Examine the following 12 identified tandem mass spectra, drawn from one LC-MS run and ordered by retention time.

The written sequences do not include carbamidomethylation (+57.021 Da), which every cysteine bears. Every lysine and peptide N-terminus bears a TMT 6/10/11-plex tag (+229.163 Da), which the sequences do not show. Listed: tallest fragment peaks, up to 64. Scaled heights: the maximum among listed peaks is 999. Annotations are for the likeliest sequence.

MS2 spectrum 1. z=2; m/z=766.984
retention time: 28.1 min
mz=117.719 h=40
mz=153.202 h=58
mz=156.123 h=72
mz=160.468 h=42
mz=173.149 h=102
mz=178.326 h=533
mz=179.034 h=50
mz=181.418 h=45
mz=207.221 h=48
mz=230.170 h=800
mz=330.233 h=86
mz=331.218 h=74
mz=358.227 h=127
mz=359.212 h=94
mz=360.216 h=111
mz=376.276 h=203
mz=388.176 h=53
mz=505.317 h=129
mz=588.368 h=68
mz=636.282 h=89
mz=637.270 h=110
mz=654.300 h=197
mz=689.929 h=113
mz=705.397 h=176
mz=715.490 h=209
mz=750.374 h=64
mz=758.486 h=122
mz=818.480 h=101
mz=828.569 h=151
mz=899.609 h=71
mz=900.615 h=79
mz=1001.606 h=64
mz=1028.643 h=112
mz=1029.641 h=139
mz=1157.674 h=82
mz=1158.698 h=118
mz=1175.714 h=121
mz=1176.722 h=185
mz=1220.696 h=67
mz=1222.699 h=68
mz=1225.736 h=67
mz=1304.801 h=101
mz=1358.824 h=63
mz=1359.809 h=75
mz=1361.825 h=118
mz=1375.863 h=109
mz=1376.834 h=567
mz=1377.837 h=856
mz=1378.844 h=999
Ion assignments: [(230.170, "cleaved tag"), (330.233, "a(1)"), (358.227, "b(1)"), (376.276, "y(1)"), (505.317, "y(2)"), (588.368, "y(6)++"), (705.397, "y(4)"), (715.490, "b(2)"), (758.486, "prec-NH3++"), (818.480, "y(5)"), (828.569, "b(3)"), (899.609, "b(4)"), (900.615, "b(4) M+1"), (1028.643, "b(5)"), (1029.641, "b(5) M+1"), (1157.674, "b(6)"), (1158.698, "y(6)-NH3")]
Peptide call: QKIAEEK - 0.99
Elemental formula: C60[13C]12H124N13[15N]3O19 | Intensity explained: 34% | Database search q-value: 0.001

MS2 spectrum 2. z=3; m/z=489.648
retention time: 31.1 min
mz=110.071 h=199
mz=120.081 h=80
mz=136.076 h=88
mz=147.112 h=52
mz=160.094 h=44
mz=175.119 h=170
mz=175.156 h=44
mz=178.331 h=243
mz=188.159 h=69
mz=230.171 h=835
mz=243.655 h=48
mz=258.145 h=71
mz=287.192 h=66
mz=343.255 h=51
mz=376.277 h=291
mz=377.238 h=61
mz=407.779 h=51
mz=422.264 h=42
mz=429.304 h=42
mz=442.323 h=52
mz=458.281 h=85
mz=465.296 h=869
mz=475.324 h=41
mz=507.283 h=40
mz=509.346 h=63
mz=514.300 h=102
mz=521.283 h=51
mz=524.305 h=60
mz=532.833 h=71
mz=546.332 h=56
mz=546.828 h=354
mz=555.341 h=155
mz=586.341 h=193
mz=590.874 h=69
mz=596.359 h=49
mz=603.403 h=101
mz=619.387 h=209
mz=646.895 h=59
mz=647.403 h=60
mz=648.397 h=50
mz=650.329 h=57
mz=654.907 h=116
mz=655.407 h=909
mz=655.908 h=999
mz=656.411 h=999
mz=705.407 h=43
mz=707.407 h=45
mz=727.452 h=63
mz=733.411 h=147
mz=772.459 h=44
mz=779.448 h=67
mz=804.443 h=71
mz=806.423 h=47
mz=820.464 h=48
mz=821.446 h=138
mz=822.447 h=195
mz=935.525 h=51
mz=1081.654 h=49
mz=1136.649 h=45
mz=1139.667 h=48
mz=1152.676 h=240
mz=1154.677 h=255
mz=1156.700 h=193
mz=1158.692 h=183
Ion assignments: [(136.076, "Y immonium"), (230.171, "cleaved tag"), (287.192, "b(1)"), (376.277, "y(1)"), (422.264, "a(2)"), (507.283, "b(3)"), (509.346, "y(5)++"), (546.332, "b(6)++"), (590.874, "y(6)++"), (603.403, "y(3)")]
Peptide call: GYGKINK - 0.90
Elemental formula: C59[13C]12H118N13[15N]3O16 | Intensity explained: 16% | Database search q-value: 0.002

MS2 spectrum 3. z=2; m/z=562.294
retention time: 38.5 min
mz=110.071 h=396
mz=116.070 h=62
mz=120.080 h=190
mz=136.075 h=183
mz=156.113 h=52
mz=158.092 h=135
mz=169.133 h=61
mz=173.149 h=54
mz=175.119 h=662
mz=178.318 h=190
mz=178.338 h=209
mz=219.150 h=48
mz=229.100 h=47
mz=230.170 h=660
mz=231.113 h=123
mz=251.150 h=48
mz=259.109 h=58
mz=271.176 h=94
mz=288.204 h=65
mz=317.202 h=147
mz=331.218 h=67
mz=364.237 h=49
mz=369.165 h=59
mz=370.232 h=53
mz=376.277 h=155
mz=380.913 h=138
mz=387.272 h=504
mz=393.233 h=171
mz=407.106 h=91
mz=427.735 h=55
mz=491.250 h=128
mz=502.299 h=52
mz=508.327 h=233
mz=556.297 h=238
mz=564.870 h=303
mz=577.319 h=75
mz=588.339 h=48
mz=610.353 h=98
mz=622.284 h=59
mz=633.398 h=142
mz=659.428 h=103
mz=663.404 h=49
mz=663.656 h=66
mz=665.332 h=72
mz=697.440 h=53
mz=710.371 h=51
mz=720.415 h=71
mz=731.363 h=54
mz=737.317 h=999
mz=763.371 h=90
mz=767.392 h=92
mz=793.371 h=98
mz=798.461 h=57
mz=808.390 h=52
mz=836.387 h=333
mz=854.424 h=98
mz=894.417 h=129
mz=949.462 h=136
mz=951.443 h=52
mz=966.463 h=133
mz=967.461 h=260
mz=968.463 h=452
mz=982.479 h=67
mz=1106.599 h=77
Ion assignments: [(158.092, "y(1)-NH3"), (175.119, "y(1)"), (230.170, "cleaved tag"), (271.176, "y(2)-NH3"), (288.204, "y(2)"), (331.218, "b(1)"), (387.272, "y(3)"), (407.106, "int(CMD)"), (491.250, "b(2)"), (502.299, "y(4)"), (622.284, "b(3)"), (737.317, "b(4)"), (793.371, "y(6)"), (808.390, "a(5)"), (836.387, "b(5)"), (949.462, "b(6)")]
Peptide call: TCMDVLR - 0.99
Elemental formula: C43[13C]4H83N12[15N]O14S2 | Intensity explained: 42% | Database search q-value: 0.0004

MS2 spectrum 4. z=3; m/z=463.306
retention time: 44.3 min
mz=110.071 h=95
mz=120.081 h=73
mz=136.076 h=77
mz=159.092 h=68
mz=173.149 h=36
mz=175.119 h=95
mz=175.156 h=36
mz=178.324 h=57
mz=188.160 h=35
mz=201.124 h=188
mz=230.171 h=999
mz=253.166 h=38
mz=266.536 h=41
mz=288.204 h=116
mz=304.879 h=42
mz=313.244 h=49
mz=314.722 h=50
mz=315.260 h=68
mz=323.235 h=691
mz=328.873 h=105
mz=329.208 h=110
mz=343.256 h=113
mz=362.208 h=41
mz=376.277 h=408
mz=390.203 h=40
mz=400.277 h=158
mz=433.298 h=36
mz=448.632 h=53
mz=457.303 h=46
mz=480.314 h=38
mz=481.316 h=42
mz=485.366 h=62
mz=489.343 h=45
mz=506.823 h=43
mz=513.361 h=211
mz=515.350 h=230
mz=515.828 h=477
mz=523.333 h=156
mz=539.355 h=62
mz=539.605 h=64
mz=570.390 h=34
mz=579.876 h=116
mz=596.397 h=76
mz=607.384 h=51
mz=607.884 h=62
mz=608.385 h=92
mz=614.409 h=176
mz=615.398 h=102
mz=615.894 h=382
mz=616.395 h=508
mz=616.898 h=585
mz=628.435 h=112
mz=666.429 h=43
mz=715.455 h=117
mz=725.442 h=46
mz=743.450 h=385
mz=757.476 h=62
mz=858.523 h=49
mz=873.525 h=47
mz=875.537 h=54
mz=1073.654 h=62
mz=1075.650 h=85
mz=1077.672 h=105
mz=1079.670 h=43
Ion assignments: [(230.171, "cleaved tag"), (314.722, "y(3)-NH3++"), (315.260, "a(1)"), (323.235, "y(3)++"), (343.256, "b(1)"), (376.277, "y(1)"), (400.277, "b(2)"), (457.303, "prec-H2O+++"), (485.366, "a(3)"), (506.823, "b(7)++"), (513.361, "b(3)"), (515.350, "y(2)-NH3"), (523.333, "y(7)++"), (596.397, "b(4)-H2O"), (614.409, "b(4)"), (628.435, "y(3)-NH3"), (715.455, "a(5)"), (725.442, "b(5)-H2O"), (743.450, "b(5)"), (757.476, "y(4)-NH3"), (858.523, "y(5)-NH3")]
Peptide call: LGLTEIRK - 0.99
Elemental formula: C57[13C]8H116N14[15N]2O16 | Intensity explained: 48% | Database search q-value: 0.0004

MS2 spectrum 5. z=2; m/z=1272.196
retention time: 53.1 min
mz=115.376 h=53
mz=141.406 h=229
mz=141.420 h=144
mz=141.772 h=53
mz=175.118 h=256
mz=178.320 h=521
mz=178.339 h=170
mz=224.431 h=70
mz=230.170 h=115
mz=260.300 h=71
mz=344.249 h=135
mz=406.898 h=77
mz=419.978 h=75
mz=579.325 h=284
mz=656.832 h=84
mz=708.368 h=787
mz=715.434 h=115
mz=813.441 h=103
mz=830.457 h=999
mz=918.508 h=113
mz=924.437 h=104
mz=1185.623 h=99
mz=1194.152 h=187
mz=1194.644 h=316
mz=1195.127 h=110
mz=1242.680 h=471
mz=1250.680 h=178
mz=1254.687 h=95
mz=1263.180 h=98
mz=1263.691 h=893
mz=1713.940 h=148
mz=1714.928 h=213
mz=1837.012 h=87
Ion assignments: [(175.118, "y(1)"), (230.170, "cleaved tag"), (579.325, "y(5)"), (708.368, "y(6)"), (715.434, "b(4)"), (813.441, "b(5)-NH3"), (830.457, "b(5)"), (918.508, "b(12)++"), (924.437, "y(8)"), (1263.180, "prec-H2O++"), (1263.691, "prec-NH3++"), (1713.940, "y(13)")]
Peptide call: RLSEDYGVLKTDEGIAYR - 0.90
Elemental formula: C107[13C]8H185N27[15N]2O35 | Intensity explained: 54% | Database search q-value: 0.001

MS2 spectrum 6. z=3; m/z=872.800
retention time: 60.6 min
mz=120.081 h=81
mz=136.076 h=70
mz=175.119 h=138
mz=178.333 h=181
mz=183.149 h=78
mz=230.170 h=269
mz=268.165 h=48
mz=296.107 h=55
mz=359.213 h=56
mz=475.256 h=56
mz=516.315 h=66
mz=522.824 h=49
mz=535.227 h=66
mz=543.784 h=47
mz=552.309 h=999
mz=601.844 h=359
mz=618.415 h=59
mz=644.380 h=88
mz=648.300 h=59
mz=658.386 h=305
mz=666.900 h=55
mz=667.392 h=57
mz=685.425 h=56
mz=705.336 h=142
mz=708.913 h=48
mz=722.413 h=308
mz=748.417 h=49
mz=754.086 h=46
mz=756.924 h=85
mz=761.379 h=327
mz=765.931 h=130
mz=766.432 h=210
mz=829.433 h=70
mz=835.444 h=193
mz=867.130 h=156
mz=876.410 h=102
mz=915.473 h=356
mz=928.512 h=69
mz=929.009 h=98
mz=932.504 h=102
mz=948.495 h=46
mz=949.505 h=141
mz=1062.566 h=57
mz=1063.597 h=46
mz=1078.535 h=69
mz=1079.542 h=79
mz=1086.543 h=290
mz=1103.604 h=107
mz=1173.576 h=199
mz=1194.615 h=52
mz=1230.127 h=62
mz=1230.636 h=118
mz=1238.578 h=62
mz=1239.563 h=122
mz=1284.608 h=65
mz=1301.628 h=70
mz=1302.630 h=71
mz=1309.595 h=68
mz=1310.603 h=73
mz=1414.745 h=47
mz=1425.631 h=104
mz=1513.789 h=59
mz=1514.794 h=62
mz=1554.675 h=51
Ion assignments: [(230.170, "cleaved tag"), (359.213, "b(1)"), (552.309, "b(6)++"), (601.844, "b(7)++"), (658.386, "b(8)++"), (722.413, "b(9)++"), (756.924, "b(10)-H2O++"), (761.379, "y(7)"), (765.931, "b(10)++"), (766.432, "b(10)++ M+1"), (867.130, "prec-NH3+++"), (876.410, "y(8)"), (928.512, "b(13)++"), (929.009, "b(13)++ M+1"), (1086.543, "y(10)"), (1103.604, "b(6)"), (1173.576, "y(11)"), (1284.608, "y(12)-NH3"), (1301.628, "y(12)"), (1302.630, "y(12) M+1"), (1513.789, "y(14)"), (1514.794, "y(14) M+1")]
Peptide call: EAKNSDVLQSPLDSAARDEL - 0.90
Elemental formula: C105[13C]8H188N28[15N]2O40 | Intensity explained: 56% | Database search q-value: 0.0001

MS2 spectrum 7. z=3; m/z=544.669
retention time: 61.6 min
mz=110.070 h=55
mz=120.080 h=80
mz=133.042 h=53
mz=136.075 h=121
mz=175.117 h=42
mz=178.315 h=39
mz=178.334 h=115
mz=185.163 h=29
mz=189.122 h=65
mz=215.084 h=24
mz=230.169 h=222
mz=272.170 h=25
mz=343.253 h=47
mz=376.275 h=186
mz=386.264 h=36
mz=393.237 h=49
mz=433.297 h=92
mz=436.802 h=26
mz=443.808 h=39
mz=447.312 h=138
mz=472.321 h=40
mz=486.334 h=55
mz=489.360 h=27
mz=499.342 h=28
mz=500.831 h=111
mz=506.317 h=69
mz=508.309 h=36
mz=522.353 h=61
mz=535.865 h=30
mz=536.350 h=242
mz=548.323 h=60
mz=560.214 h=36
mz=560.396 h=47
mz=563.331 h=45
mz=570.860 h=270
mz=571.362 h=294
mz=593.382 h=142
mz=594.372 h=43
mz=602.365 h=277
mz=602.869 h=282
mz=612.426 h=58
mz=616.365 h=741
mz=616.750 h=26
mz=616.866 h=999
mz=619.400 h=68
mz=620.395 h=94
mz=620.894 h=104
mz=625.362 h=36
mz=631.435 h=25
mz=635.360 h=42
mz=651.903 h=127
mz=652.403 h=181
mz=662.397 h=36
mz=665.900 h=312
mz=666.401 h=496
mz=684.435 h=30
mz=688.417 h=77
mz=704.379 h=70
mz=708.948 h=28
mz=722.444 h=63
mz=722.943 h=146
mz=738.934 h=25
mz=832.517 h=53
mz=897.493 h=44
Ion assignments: [(133.042, "C(cam) immonium"), (189.122, "y(2)"), (230.169, "cleaved tag"), (343.253, "b(1)"), (443.808, "b(4)++"), (472.321, "b(5)++"), (500.831, "b(6)++"), (536.350, "b(7)++"), (616.365, "b(8)++"), (616.866, "b(8)++ M+1"), (665.900, "b(9)++"), (666.401, "b(9)++ M+1"), (722.444, "b(10)++")]
Peptide call: IKSVGGACVLVA - 0.99
Elemental formula: C67[13C]8H132N16[15N]2O19S | Intensity explained: 45% | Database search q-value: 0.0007

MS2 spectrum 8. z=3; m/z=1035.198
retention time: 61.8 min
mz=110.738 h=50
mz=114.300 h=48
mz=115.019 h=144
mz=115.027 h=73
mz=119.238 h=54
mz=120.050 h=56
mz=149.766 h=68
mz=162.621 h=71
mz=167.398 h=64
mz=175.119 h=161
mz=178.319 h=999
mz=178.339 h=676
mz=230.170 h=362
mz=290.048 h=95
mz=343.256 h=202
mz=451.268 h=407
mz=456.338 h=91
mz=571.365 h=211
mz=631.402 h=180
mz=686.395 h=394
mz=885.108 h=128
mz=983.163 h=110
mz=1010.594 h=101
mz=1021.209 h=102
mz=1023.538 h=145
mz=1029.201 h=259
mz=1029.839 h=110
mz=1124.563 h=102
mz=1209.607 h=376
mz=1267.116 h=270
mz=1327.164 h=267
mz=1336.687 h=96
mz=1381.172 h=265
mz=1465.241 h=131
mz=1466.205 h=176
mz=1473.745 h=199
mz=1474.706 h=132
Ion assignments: [(175.119, "y(1)"), (230.170, "cleaved tag"), (343.256, "b(1)"), (451.268, "y(3)"), (456.338, "b(2)"), (571.365, "b(3)"), (686.395, "b(4)"), (1010.594, "y(6)"), (1023.538, "y(13)++"), (1029.201, "prec-H2O+++"), (1209.607, "y(16)++"), (1267.116, "y(17)++"), (1327.164, "b(17)++"), (1381.172, "y(19)++"), (1465.241, "b(19)++")]
Peptide call: ILDDWGETCKGCAEKSDYIR - 0.90
Elemental formula: C126[13C]12H218N31[15N]3O42S2 | Intensity explained: 49% | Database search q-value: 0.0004

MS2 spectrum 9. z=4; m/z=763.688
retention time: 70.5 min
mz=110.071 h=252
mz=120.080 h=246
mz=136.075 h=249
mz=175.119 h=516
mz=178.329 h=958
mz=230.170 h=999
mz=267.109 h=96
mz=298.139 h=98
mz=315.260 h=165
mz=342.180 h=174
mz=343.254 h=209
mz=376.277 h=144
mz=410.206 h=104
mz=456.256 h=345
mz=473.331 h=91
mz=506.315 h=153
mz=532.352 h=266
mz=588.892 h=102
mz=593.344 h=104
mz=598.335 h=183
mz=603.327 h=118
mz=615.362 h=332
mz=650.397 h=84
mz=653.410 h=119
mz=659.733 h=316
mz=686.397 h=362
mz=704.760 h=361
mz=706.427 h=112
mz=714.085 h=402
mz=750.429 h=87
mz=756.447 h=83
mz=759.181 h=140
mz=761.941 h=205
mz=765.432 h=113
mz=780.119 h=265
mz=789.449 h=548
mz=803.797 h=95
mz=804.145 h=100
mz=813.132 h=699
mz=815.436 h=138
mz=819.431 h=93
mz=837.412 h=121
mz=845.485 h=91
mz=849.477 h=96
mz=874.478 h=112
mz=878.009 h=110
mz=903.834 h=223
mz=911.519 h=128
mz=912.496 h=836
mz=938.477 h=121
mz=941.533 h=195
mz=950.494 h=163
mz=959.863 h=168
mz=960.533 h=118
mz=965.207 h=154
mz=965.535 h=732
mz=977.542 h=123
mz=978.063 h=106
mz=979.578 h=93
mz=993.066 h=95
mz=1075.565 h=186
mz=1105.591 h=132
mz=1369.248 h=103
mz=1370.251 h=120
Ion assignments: [(120.080, "F immonium"), (136.075, "Y immonium"), (175.119, "y(1)"), (230.170, "cleaved tag"), (298.139, "int(PEA)"), (315.260, "a(1)"), (342.180, "int(PPF)"), (343.254, "b(1)"), (506.315, "b(2)"), (532.352, "b(5)++"), (588.892, "b(6)++"), (593.344, "b(3)"), (598.335, "y(5)-NH3"), (615.362, "y(5)"), (653.410, "b(7)++"), (659.733, "b(11)+++"), (686.397, "y(6)"), (706.427, "b(4)"), (714.085, "b(12)+++"), (756.447, "y(11)-H2O++"), (759.181, "prec-H2O++++"), (761.941, "b(9)++"), (765.432, "y(11)++"), (789.449, "b(14)+++"), (813.132, "b(15)+++"), (815.436, "y(7)"), (845.485, "b(16)+++"), (849.477, "y(18)+++"), (903.834, "y(19)+++"), (912.496, "y(8)"), (938.477, "y(14)++"), (959.863, "b(19)+++"), (1075.565, "y(9)")]
Peptide call: IYSLKIECGPKYPEAPPFVR - 0.99
Elemental formula: C135[13C]12H230N29[15N]3O35S | Intensity explained: 60% | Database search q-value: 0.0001

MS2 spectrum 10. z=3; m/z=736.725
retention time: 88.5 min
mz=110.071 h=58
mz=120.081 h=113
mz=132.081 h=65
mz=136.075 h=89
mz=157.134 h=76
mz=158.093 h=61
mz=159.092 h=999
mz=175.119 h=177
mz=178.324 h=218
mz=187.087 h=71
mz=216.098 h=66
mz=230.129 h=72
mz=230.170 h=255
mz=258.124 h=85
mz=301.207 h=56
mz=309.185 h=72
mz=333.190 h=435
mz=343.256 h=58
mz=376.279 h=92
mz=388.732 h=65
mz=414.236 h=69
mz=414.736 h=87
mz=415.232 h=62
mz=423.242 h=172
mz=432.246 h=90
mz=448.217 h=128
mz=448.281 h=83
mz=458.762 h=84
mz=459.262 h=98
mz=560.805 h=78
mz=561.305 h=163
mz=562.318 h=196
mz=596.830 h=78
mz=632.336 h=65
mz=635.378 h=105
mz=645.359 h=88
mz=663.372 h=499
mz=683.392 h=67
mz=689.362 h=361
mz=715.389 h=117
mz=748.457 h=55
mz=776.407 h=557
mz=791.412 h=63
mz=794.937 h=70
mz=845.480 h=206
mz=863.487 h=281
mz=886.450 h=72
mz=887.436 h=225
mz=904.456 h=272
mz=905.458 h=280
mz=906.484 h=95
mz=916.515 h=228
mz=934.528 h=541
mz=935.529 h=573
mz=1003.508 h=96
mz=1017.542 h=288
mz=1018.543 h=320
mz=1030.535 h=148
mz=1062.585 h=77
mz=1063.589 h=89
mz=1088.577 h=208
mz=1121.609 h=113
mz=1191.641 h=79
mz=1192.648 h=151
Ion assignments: [(120.081, "F immonium"), (158.093, "y(1)-NH3"), (159.092, "W immonium"), (175.119, "y(1)"), (216.098, "y(4)-NH3++"), (230.129, "int(AW-CO)"), (230.170, "cleaved tag"), (258.124, "int(AW)"), (301.207, "b(1)"), (333.190, "y(3)"), (448.217, "y(4)"), (448.281, "b(2)"), (561.305, "y(5)"), (562.318, "b(3)"), (632.336, "y(6)"), (635.378, "a(4)"), (645.359, "b(4)-H2O"), (663.372, "b(4)"), (689.362, "y(7)"), (776.407, "y(8)"), (845.480, "b(6)-H2O"), (863.487, "b(6)"), (886.450, "y(9)-H2O"), (887.436, "y(9)-NH3"), (904.456, "y(9)"), (905.458, "y(9) M+1"), (916.515, "b(7)-H2O"), (934.528, "b(7)"), (935.529, "b(7) M+1"), (1017.542, "y(10)"), (1018.543, "y(10) M+1"), (1088.577, "y(11)"), (1191.641, "b(9)")]
Peptide call: AFNTISAWALQSGALDASR - 0.99
Elemental formula: C95[13C]4H155N26[15N]O30 | Intensity explained: 74% | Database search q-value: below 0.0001

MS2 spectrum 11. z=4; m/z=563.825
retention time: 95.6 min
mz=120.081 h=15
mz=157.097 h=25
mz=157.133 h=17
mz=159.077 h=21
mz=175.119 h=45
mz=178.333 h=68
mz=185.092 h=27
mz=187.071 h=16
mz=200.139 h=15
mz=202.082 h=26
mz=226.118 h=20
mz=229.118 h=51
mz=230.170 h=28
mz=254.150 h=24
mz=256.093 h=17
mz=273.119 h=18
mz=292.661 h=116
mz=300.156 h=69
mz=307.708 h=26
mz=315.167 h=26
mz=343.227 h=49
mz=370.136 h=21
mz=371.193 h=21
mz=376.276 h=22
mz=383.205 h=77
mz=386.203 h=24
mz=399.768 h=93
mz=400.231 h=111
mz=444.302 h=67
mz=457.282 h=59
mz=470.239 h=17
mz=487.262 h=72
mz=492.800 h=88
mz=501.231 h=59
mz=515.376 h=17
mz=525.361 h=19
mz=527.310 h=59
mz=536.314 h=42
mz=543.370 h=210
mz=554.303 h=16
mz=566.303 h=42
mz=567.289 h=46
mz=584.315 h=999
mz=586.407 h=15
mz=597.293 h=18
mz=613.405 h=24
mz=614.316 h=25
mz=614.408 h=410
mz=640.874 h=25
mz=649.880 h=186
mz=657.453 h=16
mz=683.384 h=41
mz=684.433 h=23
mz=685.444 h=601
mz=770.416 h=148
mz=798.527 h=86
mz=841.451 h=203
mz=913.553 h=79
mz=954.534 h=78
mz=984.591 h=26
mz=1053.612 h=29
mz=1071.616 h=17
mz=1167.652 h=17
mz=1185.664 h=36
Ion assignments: [(157.097, "int(PS-CO)"), (159.077, "int(AS)"), (175.119, "y(1)"), (185.092, "int(PS)"), (187.071, "int(DA)"), (202.082, "int(SN)"), (226.118, "int(PQ)"), (229.118, "int(LD)"), (230.170, "cleaved tag"), (273.119, "int(ASN)"), (292.661, "y(5)++"), (300.156, "int(ALD)"), (315.167, "int(SNL)"), (371.193, "int(AALD)"), (383.205, "y(3)-NH3"), (386.203, "int(ASNL)"), (400.231, "y(3)"), (444.302, "b(2)"), (470.239, "y(4)-NH3"), (487.262, "y(4)"), (515.376, "a(3)"), (525.361, "b(3)-H2O"), (543.370, "b(3)"), (566.303, "y(5)-H2O"), (567.289, "y(5)-NH3"), (584.315, "y(5)"), (614.408, "b(4)"), (657.453, "a(5)"), (683.384, "y(6)"), (685.444, "b(5)"), (770.416, "y(7)"), (798.527, "b(6)"), (841.451, "y(8)"), (913.553, "b(7)"), (954.534, "y(9)"), (984.591, "b(8)"), (1053.612, "b(9)-H2O"), (1071.616, "b(9)"), (1167.652, "b(10)-H2O"), (1185.664, "b(10)")]
Peptide call: ITVAALDASNLLASVPSPQR - 0.99
Elemental formula: C96[13C]4H171N26[15N]O31 | Intensity explained: 80% | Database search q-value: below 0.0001

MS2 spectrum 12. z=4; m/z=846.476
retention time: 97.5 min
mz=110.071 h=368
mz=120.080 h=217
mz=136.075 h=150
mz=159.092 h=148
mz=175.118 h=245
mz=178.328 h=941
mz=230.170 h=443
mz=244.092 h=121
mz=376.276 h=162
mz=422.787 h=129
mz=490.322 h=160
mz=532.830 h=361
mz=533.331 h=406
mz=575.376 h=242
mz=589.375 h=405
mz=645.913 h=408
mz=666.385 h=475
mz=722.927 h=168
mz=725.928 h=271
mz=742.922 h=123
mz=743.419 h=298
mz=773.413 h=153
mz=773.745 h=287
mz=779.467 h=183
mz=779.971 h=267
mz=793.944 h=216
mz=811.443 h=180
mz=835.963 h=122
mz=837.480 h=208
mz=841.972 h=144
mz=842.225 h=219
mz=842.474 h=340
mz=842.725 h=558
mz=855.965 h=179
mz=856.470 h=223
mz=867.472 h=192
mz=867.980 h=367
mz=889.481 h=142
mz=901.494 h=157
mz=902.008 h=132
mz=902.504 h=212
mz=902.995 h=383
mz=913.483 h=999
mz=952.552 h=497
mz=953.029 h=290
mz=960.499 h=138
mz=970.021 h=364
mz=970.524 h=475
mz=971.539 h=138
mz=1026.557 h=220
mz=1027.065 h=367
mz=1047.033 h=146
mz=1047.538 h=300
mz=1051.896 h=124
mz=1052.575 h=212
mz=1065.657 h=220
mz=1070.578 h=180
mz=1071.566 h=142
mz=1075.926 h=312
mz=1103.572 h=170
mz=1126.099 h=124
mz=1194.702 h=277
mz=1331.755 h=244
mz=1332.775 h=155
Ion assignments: [(110.071, "H immonium"), (136.075, "Y immonium"), (175.118, "y(1)"), (230.170, "cleaved tag"), (422.787, "b(4)++"), (532.830, "b(6)++"), (533.331, "y(7)++"), (589.375, "b(7)++"), (645.913, "b(8)++"), (666.385, "y(9)++"), (722.927, "y(10)++"), (725.928, "b(9)++"), (773.413, "b(16)+++"), (773.745, "y(17)+++"), (779.467, "y(11)++"), (779.971, "y(11)++ M+1"), (841.972, "prec-H2O++++"), (842.225, "prec-NH3++++"), (842.474, "prec-NH3++++ M+1"), (842.725, "prec-NH3++++ M+2"), (855.965, "b(11)++"), (856.470, "b(11)++ M+1"), (901.494, "y(13)++"), (913.483, "b(12)++"), (970.021, "b(13)++"), (970.524, "b(13)++ M+1"), (1026.557, "b(14)++"), (1027.065, "b(14)++ M+1"), (1047.033, "y(15)++"), (1047.538, "y(15)++ M+1"), (1065.657, "y(7)"), (1103.572, "y(16)++"), (1194.702, "y(8)"), (1331.755, "y(9)")]
Peptide call: SLGKYGIICMEDLIHEIYTVGKR - 0.99
Elemental formula: C144[13C]12H255N34[15N]3O41S2 | Intensity explained: 60% | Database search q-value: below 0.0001

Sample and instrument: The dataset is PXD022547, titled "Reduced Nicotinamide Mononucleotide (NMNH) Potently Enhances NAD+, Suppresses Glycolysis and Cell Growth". Species of origin: Homo sapiens. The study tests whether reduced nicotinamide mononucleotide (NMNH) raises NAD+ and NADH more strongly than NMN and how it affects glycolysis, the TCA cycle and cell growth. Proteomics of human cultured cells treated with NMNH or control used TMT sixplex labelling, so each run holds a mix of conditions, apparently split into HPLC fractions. The sample: material: cultured cells. Protease for the digest: trypsin. How were the spectra acquired? On Orbitrap Fusion Lumos, using HCD.